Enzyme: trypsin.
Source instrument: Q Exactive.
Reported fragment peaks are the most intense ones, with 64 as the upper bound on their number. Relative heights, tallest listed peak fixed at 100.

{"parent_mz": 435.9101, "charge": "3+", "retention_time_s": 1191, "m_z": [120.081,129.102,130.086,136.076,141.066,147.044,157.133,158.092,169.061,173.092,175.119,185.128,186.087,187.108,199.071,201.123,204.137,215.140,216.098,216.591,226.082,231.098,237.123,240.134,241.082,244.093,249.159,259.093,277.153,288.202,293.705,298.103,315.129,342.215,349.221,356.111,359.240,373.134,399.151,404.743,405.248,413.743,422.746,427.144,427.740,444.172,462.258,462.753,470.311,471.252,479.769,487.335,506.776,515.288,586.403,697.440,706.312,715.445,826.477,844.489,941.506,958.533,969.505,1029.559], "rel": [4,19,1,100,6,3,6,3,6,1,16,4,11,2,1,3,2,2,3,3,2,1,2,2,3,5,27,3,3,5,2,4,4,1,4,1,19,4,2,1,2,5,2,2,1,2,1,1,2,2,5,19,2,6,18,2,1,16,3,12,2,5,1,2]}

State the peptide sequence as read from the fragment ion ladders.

The precursor at m/z 435.9101, charge 3+, has a neutral mass of 1304.708 Da.

Stepping through the y ions from the C-terminus, beginning from water plus a proton (19.018):
y1 175.119: +156.101 = R
y2 288.202: +113.083 = L/I
y3 359.240: +71.038 = A
y4 487.335: +128.095 = K
y5 586.403: +99.068 = V
y6 715.445: +129.042 = E
y7 844.489: +129.044 = E
y8 958.533: +114.044 = N
y9 1029.559: +71.026 = A
From the last y ion up to MH+: 276.16 = possibly L/I + Y

That gives [gap 276.16]ANEEVKALR; these steps do not settle the rest. Any L could be I.

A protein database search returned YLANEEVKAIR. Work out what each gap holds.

276.16 = YL (calculated 276.147)
Whole peptide: calculated 1304.709 Da, measured 1304.708.

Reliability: near certain
Annotated peaks: {"175.119": "y1 +R", "288.202": "y2 +I", "359.240": "y3 +A", "487.335": "y4 +K", "586.403": "y5 +V", "293.705": "y5++", "715.445": "y6 +E", "844.489": "y7 +E", "422.746": "y7++", "958.533": "y8 +N", "479.769": "y8++", "1029.559": "y9 +A", "515.288": "y9++", "277.153": "b2 +YL", "158.092": "y1-NH3", "342.215": "y3-NH3", "470.311": "y4-NH3", "697.440": "y6-H2O", "349.221": "y6-H2O++", "826.477": "y7-H2O", "413.743": "y7-H2O++", "941.506": "y8-NH3", "471.252": "y8-NH3++", "506.776": "y9-NH3++", "249.159": "a2", "157.133": "int(LA-CO)", "185.128": "int(LA)", "186.087": "int(AN)", "216.098": "int(NE-CO)", "226.082": "int(NE-H2O)", "231.098": "int(EE-CO)", "241.082": "int(EE-H2O)", "244.093": "int(NE)", "259.093": "int(EE)", "315.129": "int(ANE)", "373.134": "int(NEE)", "444.172": "int(ANEE)", "136.076": "Y immonium"}